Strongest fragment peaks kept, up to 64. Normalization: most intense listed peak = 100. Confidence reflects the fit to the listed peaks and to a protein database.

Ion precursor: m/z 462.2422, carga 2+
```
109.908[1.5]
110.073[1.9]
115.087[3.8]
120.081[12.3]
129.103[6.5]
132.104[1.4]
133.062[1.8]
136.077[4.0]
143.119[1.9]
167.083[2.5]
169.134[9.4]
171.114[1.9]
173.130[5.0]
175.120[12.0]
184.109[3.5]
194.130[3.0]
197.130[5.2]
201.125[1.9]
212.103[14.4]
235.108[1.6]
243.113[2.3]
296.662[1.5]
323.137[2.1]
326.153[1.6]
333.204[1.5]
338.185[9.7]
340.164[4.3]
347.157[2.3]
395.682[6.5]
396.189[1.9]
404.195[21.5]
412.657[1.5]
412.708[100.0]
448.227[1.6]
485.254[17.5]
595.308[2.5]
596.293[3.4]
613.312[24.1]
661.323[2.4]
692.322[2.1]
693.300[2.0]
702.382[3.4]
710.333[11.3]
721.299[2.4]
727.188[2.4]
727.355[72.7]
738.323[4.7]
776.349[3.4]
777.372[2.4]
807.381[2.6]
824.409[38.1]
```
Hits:
- VPNQFYR [99%]
Mods: none; Elemental formula: C43H62N12O11; Calculated mass: 922.4661 Da; Precursor error: +4.1 ppm; Intensity explained: 81%; Backbone bonds with an ion: 6 of 6; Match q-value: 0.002; Protein match: Chromosomal replication initiator protein DnaA (dnaA, A0A1M6D235); Residues: 47-53; Precursor neutral mass: 922.470 Da; Residues whose order the peaks leave open: none
Fragment assignments:
120.081  imm(F)
136.077  imm(Y)
169.134  a2
175.120  y1
184.109  internal-PN-CO
197.130  b2
212.103  internal-PN
243.113  internal-NQ
338.185  y2
340.164  internal-PNQ
404.195  y6-NH3(2+)
412.708  y6(2+)
485.254  y3
613.312  y4
710.333  y5-NH3
727.355  y5
807.381  y6-NH3
824.409  y6

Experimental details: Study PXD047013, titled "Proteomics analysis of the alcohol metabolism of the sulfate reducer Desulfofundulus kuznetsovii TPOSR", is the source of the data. Sample source (organism): Desulfofundulus sp. TPOSR. The peptides result from digestion with trypsin. The instrument in this experiment was Orbitrap Exploris 480; ions were fragmented by HCD.